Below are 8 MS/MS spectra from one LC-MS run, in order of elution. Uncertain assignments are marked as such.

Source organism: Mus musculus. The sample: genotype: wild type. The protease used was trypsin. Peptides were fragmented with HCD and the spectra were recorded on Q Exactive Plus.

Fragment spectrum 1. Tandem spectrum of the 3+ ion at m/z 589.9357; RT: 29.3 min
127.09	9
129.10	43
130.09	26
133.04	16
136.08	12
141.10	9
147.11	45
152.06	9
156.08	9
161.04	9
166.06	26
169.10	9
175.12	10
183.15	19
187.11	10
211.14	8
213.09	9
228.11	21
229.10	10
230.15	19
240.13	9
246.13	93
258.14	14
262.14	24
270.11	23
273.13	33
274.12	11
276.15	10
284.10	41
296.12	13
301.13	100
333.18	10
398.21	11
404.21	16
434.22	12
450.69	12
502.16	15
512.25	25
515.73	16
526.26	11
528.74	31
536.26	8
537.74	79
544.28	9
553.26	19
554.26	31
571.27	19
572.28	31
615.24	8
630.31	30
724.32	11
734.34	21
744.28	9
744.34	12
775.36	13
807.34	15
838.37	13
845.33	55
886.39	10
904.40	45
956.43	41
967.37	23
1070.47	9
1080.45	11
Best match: YHPDK(+57.02)NPDNPEAADK - 0.60 or YHPD(+57.02)KNPDNPEAADK - 0.10 or another sequence or form - 0.30
Localization is not certain.
Annotation under the best match: 301.13 b2, 147.11 y1, 129.10 y1-H2O, 956.43 y9, 273.13 a2, 630.31 y6, 130.09 y1-NH3, 512.25 int(PDK(+57.02)N), 262.14 y2, 734.34 y13 2+, 404.21 y4, 136.08 Y immonium, 744.34 y7, 724.32 int(PDK(+57.02)NPD), 333.18 y3, 1070.47 y10

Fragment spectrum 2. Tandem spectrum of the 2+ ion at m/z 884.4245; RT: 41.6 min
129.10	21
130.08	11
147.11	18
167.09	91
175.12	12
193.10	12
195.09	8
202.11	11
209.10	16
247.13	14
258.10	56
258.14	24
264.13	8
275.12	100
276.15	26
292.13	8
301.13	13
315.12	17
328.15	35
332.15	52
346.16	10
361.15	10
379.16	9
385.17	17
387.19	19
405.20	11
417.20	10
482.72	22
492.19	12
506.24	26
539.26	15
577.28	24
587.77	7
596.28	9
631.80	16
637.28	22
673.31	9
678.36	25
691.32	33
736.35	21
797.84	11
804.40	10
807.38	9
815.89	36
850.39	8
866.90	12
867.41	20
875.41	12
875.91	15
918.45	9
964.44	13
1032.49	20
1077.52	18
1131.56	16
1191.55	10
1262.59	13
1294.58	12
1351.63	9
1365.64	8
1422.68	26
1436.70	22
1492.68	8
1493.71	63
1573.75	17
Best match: unknown

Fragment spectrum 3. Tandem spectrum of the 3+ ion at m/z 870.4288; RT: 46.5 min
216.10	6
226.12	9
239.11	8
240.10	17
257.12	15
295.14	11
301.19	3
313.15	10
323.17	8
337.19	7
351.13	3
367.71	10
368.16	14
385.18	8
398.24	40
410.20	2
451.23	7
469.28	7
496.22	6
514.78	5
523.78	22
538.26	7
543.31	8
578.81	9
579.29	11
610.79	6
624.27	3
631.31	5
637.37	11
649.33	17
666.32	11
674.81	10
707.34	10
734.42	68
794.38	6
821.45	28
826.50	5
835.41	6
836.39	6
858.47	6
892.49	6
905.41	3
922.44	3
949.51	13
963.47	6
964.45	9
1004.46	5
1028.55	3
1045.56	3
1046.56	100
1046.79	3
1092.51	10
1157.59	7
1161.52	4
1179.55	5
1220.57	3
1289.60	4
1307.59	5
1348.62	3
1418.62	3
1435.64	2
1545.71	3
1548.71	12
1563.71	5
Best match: GGTPPQQQQQQ(+0.98)QQQPGASPPAAPGPK - 0.50 or GGTPPQQQQQ(+0.98)QQQQPGASPPAAPGPK - 0.35 or GGTPPQQQQQQQ(+0.98)QQPGASPPAAPGPK - 0.10 or GGTPPQQQQ(+0.98)QQQQQPGASPPAAPGPK - 0.05
Localization is not certain.
Annotation under the best match: 1046.56 y12, 734.42 y8, 398.24 y4, 821.45 y9, 523.78 y12 2+, 257.12 int(QQ), 949.51 y11, 666.32 b7, 579.29 y13-NH3 2+, 637.37 y7, 295.14 b4-H2O, 313.15 b4, 707.34 int(PPQQQQ), 367.71 y8 2+, 226.12 int(PQ), 578.81 y13-H2O 2+, 323.17 int(PPQ), 385.18 int(QQQ), 469.28 y5, 337.19 int(PPAA), 1157.59 y13-NH3, 451.23 int(PPQQ), 538.26 b6, 794.38 b8, 963.47 y19-H2O 2+, 835.41 y17-H2O 2+, 216.10 b3, 892.49 y10, 1563.71 b14, 514.78 y12-H2O 2+, 1179.55 b11, 1307.59 b12, 1289.60 b12-H2O, 1161.52 b11-H2O, 1028.55 y12-H2O, 922.44 b9, 1545.71 b14-H2O, 1418.62 b13-NH3, 905.41 b9-NH3, 301.19 y3, 1435.64 b13, 410.20 b5

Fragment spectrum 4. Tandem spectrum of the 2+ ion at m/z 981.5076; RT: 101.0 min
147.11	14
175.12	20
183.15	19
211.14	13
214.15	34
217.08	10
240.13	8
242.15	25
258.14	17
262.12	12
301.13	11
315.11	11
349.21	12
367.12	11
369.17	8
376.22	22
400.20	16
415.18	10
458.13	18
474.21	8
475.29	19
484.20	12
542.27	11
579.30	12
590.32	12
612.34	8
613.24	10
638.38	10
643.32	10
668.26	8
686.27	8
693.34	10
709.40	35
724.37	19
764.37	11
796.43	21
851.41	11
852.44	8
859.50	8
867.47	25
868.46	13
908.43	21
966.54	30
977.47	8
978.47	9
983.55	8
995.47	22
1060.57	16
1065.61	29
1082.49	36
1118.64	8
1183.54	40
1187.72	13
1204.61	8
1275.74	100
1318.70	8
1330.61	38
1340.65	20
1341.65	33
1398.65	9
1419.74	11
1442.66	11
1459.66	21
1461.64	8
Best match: EEC(+57.02)GPLPIVVASPHGALSK isolated at M+1 - 0.99
Modified residues: carbamidomethylation on C3 | Bond coverage: 9 of 18
Annotation: 1275.74 y13, 709.40 y7, 966.54 y10, 1065.61 y11, 242.15 int(GAL), 867.47 y9, 796.43 y8, 475.29 y5, 458.13 b4-H2O, 258.14 int(VAS), 147.11 y1, 315.11 int(C(+57.02)GP), 638.38 y13 2+, 668.26 b6-H2O, 977.47 b9-H2O, 612.34 y6, 240.13 int(VAS-H2O)

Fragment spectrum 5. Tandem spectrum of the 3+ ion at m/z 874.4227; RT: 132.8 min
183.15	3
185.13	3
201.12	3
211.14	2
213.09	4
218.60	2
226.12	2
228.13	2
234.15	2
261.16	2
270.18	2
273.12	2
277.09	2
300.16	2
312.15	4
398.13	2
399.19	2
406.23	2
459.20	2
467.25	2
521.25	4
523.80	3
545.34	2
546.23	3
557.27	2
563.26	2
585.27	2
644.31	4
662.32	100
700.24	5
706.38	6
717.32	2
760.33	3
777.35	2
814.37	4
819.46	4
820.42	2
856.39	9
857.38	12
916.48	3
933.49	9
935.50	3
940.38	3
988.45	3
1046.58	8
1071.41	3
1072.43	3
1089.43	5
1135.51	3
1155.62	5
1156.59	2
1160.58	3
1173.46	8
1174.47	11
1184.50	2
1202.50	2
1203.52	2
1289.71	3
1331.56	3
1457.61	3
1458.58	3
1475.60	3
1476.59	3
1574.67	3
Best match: EGNDLYHEMIESGVINLK(+58.01)DATSK - 0.35 or another sequence or form - 0.65
Annotation: 1089.43 b9, 521.25 y5, 1457.61 b13-H2O, 916.48 y8-H2O, 1475.60 b13, 940.38 b8-H2O, 1071.41 b9-H2O, 1135.51 b20-NH3 2+, 1458.58 b13-NH3, 1331.56 b11, 1574.67 b14, 406.23 y4, 1202.50 b10, 1184.50 b10-H2O, 273.12 a3, 820.42 y7, 234.15 y2, 398.13 b4-H2O

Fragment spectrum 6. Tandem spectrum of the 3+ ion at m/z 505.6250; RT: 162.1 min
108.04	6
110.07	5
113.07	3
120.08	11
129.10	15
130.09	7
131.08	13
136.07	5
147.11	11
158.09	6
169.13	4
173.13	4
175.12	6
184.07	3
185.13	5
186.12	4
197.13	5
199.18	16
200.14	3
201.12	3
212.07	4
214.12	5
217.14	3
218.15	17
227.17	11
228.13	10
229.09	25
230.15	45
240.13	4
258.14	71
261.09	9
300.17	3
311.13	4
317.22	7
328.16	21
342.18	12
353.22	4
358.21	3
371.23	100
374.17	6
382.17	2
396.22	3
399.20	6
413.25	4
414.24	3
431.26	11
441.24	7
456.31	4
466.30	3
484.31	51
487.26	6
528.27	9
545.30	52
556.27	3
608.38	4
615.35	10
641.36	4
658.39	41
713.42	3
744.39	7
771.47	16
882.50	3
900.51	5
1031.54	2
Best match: (+57.02)-TVLIMELINNVAK - 0.70 or another sequence or form - 0.30
Annotation: 371.23 b3, 258.14 b2, 545.30 y5, 484.31 b4, 230.15 a2, 658.39 y6, 229.09 int(NN), 328.16 int(NNV), 218.15 y2, 199.18 int(LI-CO), 771.47 y7, 129.10 y1-H2O, 131.08 a1, 342.18 int(INN), 147.11 y1, 227.17 int(LI), 431.26 y4, 228.13 int(IN), 615.35 b5, 261.09 int(ME), 528.27 y5-NH3, 317.22 y3, 744.39 b6, 441.24 int(INNV), 130.09 y1-NH3, 487.26 int(LIME), 374.17 int(IME), 399.20 int(NNVA), 214.12 int(NV), 900.51 y8, 186.12 int(NV-CO), 240.13 b2-H2O, 456.31 a4, 641.36 y6-NH3, 353.22 b3-H2O, 466.30 b4-H2O, 414.24 y4-NH3, 200.14 y2-H2O, 201.12 y2-NH3, 882.50 y8-H2O, 358.21 int(LIM)

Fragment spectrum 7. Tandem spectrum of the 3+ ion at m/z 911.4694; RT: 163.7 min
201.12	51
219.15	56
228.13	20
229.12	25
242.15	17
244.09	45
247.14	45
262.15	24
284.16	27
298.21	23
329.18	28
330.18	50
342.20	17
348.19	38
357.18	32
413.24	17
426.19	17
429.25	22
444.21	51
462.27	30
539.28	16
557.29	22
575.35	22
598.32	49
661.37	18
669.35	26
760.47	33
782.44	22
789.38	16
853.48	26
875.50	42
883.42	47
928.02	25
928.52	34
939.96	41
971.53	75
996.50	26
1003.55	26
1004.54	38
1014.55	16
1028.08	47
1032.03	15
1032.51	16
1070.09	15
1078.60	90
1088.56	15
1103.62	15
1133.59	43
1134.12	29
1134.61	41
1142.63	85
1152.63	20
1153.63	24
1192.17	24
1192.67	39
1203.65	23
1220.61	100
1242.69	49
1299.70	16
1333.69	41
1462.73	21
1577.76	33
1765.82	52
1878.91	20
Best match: SLQDIIAILGMDELSEEDK(+57.02)LTVSR - 0.90
Modified residues: carbamidomethylation on K19 | Bond coverage: 19 of 23
Annotation: 1220.61 y10, 1765.82 y15, 444.21 b4, 201.12 b2, 883.42 y15 2+, 244.09 int(QD), 1133.59 y9, 875.50 y7, 1333.69 y11, 939.96 y16 2+, 1004.54 y8, 760.47 y6, 1577.76 y13, 357.18 int(LQD), 462.27 y4, 329.18 b3, 996.50 y17 2+, 229.12 int(DI), 262.15 y2, 298.21 int(IIA), 429.25 y7-H2O 2+, 557.29 b5, 575.35 y5, 1462.73 y12, 1878.91 y16, 342.20 int(DII), 242.15 int(LQ), 426.19 b4-H2O, 413.24 int(DIIA), 789.38 y13 2+, 539.28 b5-H2O, 1032.03 y18 2+, 1088.56 y19 2+

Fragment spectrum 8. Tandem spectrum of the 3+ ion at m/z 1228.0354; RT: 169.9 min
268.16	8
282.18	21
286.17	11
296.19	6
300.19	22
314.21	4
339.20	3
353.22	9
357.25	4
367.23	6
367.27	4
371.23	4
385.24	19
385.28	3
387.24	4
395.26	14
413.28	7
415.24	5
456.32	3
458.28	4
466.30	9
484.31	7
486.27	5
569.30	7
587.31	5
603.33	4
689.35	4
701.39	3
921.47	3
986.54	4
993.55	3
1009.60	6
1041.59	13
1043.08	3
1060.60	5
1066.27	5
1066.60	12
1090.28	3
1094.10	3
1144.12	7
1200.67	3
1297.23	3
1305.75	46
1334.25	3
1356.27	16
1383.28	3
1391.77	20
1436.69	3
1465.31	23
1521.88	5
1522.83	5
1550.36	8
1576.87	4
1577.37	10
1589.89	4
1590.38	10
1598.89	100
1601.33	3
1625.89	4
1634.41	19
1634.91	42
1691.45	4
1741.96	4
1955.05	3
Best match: VVTIAPGLFATPLLTTLPEKVRNFLASQVPFPSR isolated at M+2 - 0.90
Modified residues: none | Bond coverage: 14 of 33
Annotation: 1598.89 y29 2+, 1305.75 y23 2+, 1634.91 y30 2+ isotope, 1465.31 y26 2+, 300.19 b3, 282.18 b3-H2O, 1391.77 y25 2+, 385.24 int(VTIA), 1634.41 y30 2+, 1356.27 y24 2+, 395.26 b4-H2O, 286.17 int(TIA), 1590.38 y29-NH3 2+, 466.30 b5-H2O, 268.16 int(PGL), 1550.36 y28 2+, 413.28 b4, 1144.12 y20 2+, 484.31 b5, 296.19 int(VTI-H2O), 587.31 int(PGLFAT), 1521.88 y27 2+, 486.27 int(PGLFA), 415.24 int(PGLF), 603.33 y5, 1589.89 y29-H2O 2+, 986.54 y17 2+, 1625.89 y30-NH3 2+, 314.21 int(VTI), 1043.08 y18 2+, 456.32 a5, 1297.23 y23-NH3 2+, 385.28 a4, 1200.67 y21 2+, 1383.28 y25-NH3 2+, 1955.05 y17-NH3, 339.20 int(IAPG)